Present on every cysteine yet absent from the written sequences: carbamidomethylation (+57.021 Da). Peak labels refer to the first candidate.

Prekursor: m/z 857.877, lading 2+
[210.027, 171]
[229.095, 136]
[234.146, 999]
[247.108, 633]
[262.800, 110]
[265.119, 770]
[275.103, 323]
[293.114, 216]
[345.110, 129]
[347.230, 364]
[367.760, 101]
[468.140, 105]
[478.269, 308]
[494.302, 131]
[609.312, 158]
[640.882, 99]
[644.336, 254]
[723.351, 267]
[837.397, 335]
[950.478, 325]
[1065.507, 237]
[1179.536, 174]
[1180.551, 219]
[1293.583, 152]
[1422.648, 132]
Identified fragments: y2 = 234.146; y3 = 347.230; y4 = 478.269; y5 = 609.312; y6 = 723.351; y7 = 837.397; y8 = 950.478; y9 = 1065.507; y10 = 1179.536; y11 = 1293.583; y12 = 1422.648; b2 = 293.114; b2-H2O = 275.103; a2 = 265.119; int. NN = 229.095
Best match: EYENNDLNNMMISK
Assignment confidence: firm
Calculated mass: 1713.7338 Da
Bond coverage: 11 of 13
Measured neutral mass: 1713.739 Da
Order not shown by the fragments: E1-Y2, S13-K14

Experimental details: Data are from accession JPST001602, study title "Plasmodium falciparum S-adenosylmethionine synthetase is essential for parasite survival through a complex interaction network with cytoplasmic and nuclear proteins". Experimental condition: organism: Plasmodium falciparum; strain: NF54; extract: streptavidin pull-down of biotinylated proteins; method: nanoLC-MS/MS Orbitrap Exploris 480 DDA positive mode. Peptides were produced with trypsin as the protease. MS/MS fragmentation: HCD.